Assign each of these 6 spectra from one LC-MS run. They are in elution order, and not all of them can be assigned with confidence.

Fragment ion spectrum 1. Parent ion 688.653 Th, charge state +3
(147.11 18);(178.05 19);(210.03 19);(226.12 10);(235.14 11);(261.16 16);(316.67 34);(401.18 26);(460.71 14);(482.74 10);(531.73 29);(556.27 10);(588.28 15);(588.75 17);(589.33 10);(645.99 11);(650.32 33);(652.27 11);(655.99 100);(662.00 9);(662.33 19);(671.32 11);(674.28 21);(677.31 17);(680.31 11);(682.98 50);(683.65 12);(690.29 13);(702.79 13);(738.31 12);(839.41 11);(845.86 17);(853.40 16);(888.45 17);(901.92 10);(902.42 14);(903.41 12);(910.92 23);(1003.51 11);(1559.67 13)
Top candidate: RRSS[Phospho]YAFNNGNGATNLNK (prob. 55%) / RRS[Phospho]SYAFNNGNGATNLNK (prob. 40%)
Peak annotations under the best match:
147.11  y1
261.16  y2
589.33  y5
888.45  y9
401.18  b6 2+
531.73  b8 2+
588.75  b9 2+
674.28  b11 2+
702.79  b12 2+
738.31  b13 2+
845.86  b15 2+
235.14  b4-H3PO4 2+
316.67  b5-H3PO4 2+
482.74  b8-H3PO4 2+
853.40  b16-H3PO4 2+
655.99  parent-H3PO4 3+
682.98  parent-NH3 3+

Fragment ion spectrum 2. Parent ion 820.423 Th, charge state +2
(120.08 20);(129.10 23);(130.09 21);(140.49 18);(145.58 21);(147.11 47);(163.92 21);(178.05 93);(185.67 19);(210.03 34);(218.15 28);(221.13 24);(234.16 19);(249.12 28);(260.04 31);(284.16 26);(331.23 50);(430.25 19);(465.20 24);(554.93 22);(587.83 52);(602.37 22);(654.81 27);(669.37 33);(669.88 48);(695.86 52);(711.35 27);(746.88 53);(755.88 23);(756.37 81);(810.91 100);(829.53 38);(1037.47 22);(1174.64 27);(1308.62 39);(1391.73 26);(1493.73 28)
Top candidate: FTTDSEEKVRDLAK selected as M+1 (prob. 99%)
Elemental formula: C70H115N19O26 | Monoisotopic mass: 1637.8261 Da | Backbone bonds with an ion: 7 of 13
Peak annotations:
147.11  y1
218.15  y2
331.23  y3
602.37  y5
829.53  y7
1174.64  y10
587.83  y10 2+
695.86  y12 2+
249.12  b2
465.20  b4
1037.47  b9
1308.62  b11
654.81  b11 2+
711.35  b12 2+
746.88  b13 2+
129.10  y1-H2O
130.09  y1-NH3
221.13  a2
810.91  parent-H2O 2+
120.08  imm F

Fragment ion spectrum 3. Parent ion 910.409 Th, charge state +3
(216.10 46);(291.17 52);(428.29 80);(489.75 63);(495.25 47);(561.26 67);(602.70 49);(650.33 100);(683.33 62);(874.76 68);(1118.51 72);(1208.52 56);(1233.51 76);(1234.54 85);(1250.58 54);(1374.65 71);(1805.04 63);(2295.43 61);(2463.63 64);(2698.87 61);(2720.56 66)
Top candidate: NGVHIETGPDTESSADSSNFSTGFSGK selected as M+1 (prob. 90%)
Elemental formula: C113H170N32O47 | Monoisotopic mass: 2727.1896 Da | Backbone bonds with an ion: 8 of 26
Peak annotations:
291.17  y3
495.25  y5
683.33  y7
1118.51  y11
1233.51  y12
650.33  b6
561.26  b11 2+
1250.58  b12

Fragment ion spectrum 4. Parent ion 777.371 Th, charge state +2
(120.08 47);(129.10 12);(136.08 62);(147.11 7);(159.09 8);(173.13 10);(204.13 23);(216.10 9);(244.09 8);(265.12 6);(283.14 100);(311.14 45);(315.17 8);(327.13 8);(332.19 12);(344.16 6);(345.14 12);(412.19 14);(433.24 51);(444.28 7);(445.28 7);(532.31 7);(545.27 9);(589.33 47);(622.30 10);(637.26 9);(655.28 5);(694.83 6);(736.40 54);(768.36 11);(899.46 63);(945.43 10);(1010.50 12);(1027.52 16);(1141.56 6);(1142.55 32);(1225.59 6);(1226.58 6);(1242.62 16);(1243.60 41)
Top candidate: FYTN[Deamidated]QYFGVTQGK (prob. 98%)
Elemental formula: C73H100N16O22 | Monoisotopic mass: 1552.7198 Da | Backbone bonds with an ion: 11 of 12
Peak annotations:
147.11  y1
204.13  y2
332.19  y3
433.24  y4
532.31  y5
589.33  y6
736.40  y7
899.46  y8
1027.52  y9
1142.55  y10
1243.60  y11
622.30  y11 2+
311.14  b2
412.19  b3
655.28  b5
129.10  y1-H2O
315.17  y3-NH3
1010.50  y9-NH3
1225.59  y11-H2O
1226.58  y11-NH3
694.83  y12-H2O 2+
637.26  b5-H2O
283.14  a2
768.36  parent-H2O 2+
216.10  internal N[Deamidated]Q-CO
244.09  internal N[Deamidated]Q
265.12  internal YT
327.13  internal TN[Deamidated]Q-H2O
345.14  internal TN[Deamidated]Q
120.08  imm F
136.08  imm Y

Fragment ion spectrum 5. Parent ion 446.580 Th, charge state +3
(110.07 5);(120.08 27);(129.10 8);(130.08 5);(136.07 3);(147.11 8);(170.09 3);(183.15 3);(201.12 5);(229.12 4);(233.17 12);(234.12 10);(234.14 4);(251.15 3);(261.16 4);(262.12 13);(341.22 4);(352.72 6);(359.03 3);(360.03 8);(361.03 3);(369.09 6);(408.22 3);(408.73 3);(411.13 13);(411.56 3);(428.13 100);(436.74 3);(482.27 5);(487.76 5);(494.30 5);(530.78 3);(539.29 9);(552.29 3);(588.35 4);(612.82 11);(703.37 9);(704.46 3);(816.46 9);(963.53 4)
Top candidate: IFNFLDK[Carbamidomethyl]QQK (prob. 70%)
Peak annotations:
588.35  y4
703.37  y5
816.46  y6
408.73  y6 2+
963.53  y7
482.27  y7 2+
539.29  y8 2+
612.82  y9 2+
261.16  b2
530.78  y8-NH3 2+
233.17  a2

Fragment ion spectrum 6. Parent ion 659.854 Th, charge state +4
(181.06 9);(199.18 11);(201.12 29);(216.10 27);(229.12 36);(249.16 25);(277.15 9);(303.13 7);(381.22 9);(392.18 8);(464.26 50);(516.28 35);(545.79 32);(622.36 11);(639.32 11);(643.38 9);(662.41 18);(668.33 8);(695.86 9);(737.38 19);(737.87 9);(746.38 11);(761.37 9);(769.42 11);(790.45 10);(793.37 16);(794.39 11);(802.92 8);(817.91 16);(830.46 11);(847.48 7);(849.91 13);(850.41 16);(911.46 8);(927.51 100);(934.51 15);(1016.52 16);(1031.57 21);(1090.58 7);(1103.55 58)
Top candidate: KFM[Oxidation]ESGNKPELITIPSGQFNLLR selected as M+1 (prob. 90%)
Elemental formula: C118H191N31O35S | Monoisotopic mass: 2634.3840 Da | Backbone bonds with an ion: 8 of 22
Peak annotations:
662.41  y5
790.45  y6
847.48  y7
934.51  y8
1031.57  y9
516.28  y9 2+
639.32  b11 2+
695.86  b12 2+
746.38  b13 2+
802.92  b14 2+
830.46  y7-NH3
737.38  b13-H2O 2+
737.87  b13-NH3 2+

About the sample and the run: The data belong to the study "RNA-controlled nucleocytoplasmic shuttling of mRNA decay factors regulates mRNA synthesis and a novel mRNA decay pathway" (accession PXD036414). organism=Saccharomyces cerevisiae. Experimental condition: treatment: anti-FLAG pull-down (bait Xrn1-FLAG); extract: SDS-PAGE in-gel tryptic digest. Proteins were digested with trypsin. Tandem mass spectra were obtained on Q Exactive by means of HCD fragmentation.